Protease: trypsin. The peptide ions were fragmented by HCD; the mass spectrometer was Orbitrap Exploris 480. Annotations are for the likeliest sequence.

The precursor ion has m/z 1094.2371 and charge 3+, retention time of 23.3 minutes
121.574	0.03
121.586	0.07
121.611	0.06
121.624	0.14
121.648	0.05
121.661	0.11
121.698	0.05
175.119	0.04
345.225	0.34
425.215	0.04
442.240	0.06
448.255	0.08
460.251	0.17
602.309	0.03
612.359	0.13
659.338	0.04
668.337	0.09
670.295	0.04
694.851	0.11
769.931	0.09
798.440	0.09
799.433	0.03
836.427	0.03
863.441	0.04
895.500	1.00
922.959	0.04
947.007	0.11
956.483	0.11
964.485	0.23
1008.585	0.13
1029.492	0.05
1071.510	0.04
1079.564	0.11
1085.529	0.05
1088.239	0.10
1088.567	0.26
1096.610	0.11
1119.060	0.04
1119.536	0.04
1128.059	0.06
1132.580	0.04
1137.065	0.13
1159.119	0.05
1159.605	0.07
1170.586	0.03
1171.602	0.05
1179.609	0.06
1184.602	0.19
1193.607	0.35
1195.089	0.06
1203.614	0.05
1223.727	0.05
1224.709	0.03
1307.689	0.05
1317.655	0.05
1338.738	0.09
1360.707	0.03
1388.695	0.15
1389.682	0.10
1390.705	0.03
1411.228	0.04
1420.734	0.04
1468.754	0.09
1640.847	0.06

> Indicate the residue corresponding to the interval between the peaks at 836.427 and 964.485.
The distance between the peaks is 128.058, which fits the residue mass of glutamine (Q), 128.059.

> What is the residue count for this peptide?
33 residues long.

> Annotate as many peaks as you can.
* 175.119 = y1
* 345.225 = y3
* 425.215 = b4-17
* 442.240 = b4
* 448.255 = y9^2
* 460.251 = y4
* 602.309 = b12^2
* 612.359 = y12^2
* 659.338 = b13^2
* 668.337 = b6
* 694.851 = b14^2
* 769.931 = y15^2
* 798.440 = y8
* 836.427 = b8
* 895.500 = y9
* 947.007 = y19^2
* 964.485 = b9
* 1008.585 = y10
* 1029.492 = b21^2
* 1088.239 = parent-18^3
* 1088.567 = parent-17^3
* 1128.059 = b23-18^2
* 1132.580 = b11
* 1137.065 = b23^2
* 1159.119 = y24^2
* 1184.602 = b24-18^2
* 1193.607 = b24^2
* 1203.614 = b12
* 1317.655 = b13
* 1338.738 = y13
* 1360.707 = a14
* 1388.695 = b14
* 1411.228 = b29^2
* 1468.754 = b30^2
* 1640.847 = parent^2

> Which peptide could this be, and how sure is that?
TPSRPEPAQPAANAPAADTVDKSLPPAAVN[+0.9840]GIR - 99%

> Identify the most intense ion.
The ion observed at m/z 895.500 is y9. It represents the last 9 residues (PPAAVNGIR), charge 1+.

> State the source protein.
Uncharacterized protein (Amuc_0174, B2ULX4), residues 40 to 72.